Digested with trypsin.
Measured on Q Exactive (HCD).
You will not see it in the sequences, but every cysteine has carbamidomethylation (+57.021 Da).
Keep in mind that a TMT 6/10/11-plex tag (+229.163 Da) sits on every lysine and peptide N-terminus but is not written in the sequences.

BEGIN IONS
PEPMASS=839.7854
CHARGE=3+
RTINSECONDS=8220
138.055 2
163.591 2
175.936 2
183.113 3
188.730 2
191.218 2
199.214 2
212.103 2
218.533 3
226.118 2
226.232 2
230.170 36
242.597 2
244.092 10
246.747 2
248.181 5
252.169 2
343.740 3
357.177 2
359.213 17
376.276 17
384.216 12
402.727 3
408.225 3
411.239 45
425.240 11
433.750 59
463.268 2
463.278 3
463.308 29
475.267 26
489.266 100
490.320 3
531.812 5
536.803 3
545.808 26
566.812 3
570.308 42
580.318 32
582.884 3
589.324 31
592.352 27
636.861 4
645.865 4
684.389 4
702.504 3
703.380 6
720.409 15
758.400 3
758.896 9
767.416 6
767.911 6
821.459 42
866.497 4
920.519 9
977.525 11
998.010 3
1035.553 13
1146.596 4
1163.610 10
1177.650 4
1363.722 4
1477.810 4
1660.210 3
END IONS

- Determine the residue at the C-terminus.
  K (lysine).

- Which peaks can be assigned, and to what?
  {"y1": 376.276, "y2": 463.308, "y3": 592.352, "y4": 720.409, "y5": 821.459, "y6": 920.519, "y7": 1035.553, "y8": 1163.610, "y10": 1363.722, "b1": 359.213, "b3": 570.308, "y4-NH3": 703.380, "b7-CH4SO": 977.525, "int(IQD)": 357.177, "cleaved tag": 230.170}

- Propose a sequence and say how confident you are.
  EPNPM[+15.9949]VQLSIQDVTQESK
Confidence: 90%
Competing matches: none found